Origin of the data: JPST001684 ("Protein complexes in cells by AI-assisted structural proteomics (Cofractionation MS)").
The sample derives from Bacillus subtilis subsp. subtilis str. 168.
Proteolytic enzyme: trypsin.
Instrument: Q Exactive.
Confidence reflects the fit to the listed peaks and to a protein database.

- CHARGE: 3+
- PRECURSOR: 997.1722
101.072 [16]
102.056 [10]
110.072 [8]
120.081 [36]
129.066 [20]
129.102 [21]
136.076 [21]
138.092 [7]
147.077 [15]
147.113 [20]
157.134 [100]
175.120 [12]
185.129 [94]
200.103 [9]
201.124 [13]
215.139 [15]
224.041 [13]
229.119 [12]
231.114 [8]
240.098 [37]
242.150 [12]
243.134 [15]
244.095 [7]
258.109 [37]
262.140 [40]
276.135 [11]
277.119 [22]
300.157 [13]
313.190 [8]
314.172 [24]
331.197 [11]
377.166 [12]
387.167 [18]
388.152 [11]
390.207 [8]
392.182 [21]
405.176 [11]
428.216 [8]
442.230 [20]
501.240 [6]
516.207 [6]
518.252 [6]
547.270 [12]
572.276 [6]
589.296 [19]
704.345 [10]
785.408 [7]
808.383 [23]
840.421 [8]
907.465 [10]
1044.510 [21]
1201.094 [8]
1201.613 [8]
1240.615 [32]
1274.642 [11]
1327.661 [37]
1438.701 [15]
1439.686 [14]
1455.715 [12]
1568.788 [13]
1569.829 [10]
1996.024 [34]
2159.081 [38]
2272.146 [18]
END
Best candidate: ALEQFELYDLAQIQSPVHVFNGLDDK, 99%
Molecular formula: C136H205N33O43; Share of listed intensity explained: 84%; Cleavages seen: 18 of 25; Protein: Surfactin synthase thioesterase subunit (srfAD, Q08788); Protein's organism: Bacillus subtilis
Identified fragments: 147.113 y1, 262.140 y2, 377.166 y3, 547.270 y5, 808.383 y7, 907.465 y8, 1044.510 y9, 1240.615 y11, 1327.661 y12, 1455.715 y13, 1568.788 y14, 1996.024 y18, 2159.081 y19, 2272.146 y20, 1201.094 y21^2+, 1274.642 y22^2+, 185.129 b2, 314.172 b3, 442.230 b4, 589.296 b5, 129.102 y1-18, 1438.701 y13-17, 840.421 y15-17^2+, 572.276 b5-17, 157.134 a2, 200.103 int(AQ), 201.124 int(DL-28), 215.139 int(LE-28), 229.119 int(DL), 240.098 int(EQ-18), 242.150 int(QI), 243.134 int(LE), 258.109 int(EQ), 276.135 int(QF), 277.119 int(FE), 300.157 int(DLA), 387.167 int(EQF-18), 392.182 int(LYD), 405.176 int(EQF), 428.216 int(DLAQ), 101.072 immonium Q, 102.056 immonium E, 110.072 immonium H, 120.081 immonium F, 136.076 immonium Y